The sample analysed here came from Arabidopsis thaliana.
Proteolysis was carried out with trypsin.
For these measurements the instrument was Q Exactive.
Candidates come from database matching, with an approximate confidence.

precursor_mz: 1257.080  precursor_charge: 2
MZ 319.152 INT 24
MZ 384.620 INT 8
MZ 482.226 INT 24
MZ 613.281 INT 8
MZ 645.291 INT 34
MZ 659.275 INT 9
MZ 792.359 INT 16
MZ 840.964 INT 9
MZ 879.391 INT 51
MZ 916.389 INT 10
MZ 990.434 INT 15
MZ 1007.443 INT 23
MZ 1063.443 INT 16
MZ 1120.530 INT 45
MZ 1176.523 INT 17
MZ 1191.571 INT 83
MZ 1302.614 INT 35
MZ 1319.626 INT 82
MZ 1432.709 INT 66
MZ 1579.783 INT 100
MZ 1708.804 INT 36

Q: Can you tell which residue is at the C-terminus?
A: Lysine (K)

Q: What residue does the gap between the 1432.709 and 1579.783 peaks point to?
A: A difference of 147.074 is observed; it matches phenylalanine (F), residue mass 147.068.

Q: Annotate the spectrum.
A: 482.226 [y4], 645.291 [y5], 792.359 [y6], 879.391 [y7], 1007.443 [y8], 1120.530 [y9], 1191.571 [y10], 1319.626 [y11], 1432.709 [y12], 1579.783 [y13], 1708.804 [y14], 990.434 [y8-NH3], 1302.614 [y11-NH3], 613.281 [b6-CH4SO], 659.275 [b6-H2O], 916.389 [b8-H2O], 1063.443 [b9-H2O], 1176.523 [b10-H2O]

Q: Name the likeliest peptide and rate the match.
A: TIGEM[+15.9949]EQEFLQALQSFYYDGK, very strong, 99%

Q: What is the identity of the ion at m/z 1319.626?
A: m/z 1319.626, ion y11, the last 11 residues (QALQSFYYDGK), charge 1+.

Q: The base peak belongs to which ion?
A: That peak, m/z 1579.783, is y13: the last 13 residues (FLQALQSFYYDGK), charge 1+.

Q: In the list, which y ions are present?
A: y4, y5, y6, y7, y8, y9, y10, y11, y12, y13 and y14.

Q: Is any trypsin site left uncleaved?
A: No missed cleavages.